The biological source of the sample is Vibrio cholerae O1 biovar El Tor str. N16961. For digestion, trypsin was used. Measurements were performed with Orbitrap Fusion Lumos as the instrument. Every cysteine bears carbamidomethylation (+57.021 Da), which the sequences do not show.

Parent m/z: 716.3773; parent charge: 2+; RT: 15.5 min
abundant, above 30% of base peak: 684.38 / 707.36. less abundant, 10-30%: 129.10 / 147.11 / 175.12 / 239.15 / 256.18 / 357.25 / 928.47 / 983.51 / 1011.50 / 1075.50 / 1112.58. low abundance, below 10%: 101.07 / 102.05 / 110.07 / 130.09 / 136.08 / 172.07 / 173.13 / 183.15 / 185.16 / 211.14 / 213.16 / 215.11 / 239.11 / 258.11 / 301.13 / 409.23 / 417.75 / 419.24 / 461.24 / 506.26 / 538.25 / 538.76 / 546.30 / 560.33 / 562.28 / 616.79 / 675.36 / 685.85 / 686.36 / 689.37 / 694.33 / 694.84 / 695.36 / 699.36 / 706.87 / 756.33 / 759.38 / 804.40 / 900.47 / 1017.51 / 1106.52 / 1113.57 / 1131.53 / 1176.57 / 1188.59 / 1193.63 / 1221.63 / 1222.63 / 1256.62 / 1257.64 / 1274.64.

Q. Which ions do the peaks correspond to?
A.
m/z 147.11: y1 +K
m/z 357.25: y3 +PL
m/z 689.37: y6 +GQM(+15.99)
m/z 1176.57: y11
m/z 256.18: b2 +VR
m/z 686.36: b6
m/z 928.47: b9 +GGQ
m/z 1075.50: b10 +M(+15.99)
m/z 538.25: b10²⁺
m/z 129.10: y1-H2O
m/z 130.09: y1-NH3
m/z 1112.58: y11-CH4SO
m/z 239.15: b2-NH3
m/z 1011.50: b10-CH4SO
m/z 900.47: a9
m/z 684.38: prec-CH4SO²⁺
m/z 707.36: prec-H2O²⁺
m/z 101.07: Imm-Q
m/z 102.05: Imm-E

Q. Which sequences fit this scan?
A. VRPGFEGGQM(+15.99)PLK
Confidence: 99%

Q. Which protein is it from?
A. Large ribosomal subunit protein uL15 (rplO, Q9KP03), residues 46 to 58.

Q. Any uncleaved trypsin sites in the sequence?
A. Missed cleavages: none.

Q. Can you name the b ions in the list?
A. b2, b6, b9 and b10.

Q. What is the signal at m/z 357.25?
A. You are looking at y3 at m/z 357.25, which corresponds to the last 3 residues (PLK), charge 1+.